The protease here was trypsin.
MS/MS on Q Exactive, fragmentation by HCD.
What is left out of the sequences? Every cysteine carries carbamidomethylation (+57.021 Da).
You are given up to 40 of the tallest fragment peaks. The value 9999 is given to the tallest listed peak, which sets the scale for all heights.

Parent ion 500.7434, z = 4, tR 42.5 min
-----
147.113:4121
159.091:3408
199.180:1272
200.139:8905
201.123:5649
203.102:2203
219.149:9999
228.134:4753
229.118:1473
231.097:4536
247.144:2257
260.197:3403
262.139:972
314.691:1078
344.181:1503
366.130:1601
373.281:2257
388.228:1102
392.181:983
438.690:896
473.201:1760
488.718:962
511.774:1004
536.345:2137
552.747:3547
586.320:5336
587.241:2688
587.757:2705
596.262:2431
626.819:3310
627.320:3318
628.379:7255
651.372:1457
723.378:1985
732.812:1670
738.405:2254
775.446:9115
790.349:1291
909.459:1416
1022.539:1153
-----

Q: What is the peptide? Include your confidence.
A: DIAHDTHWQSASDYLIK
Estimated confidence: almost certain
Alternatives: none close

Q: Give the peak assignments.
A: 147.113 y1, 159.091 immonium W, 201.123 a2, 229.118 b2, 260.197 y2, 366.130 int(SDY), 373.281 y3, 392.181 int(DYL), 488.718 b8(2+), 536.345 y4, 552.747 b9(2+), 596.262 b10(2+), 651.372 y5, 732.812 b13(2+), 738.405 y6, 790.349 b7
Looks chimeric with: FVTEIWHPNIDK/3 at m/z 500.26, with 247.144 b2, 262.139 y2, 586.320 y5, 723.378 y6, 909.459 y7, 1022.539 y8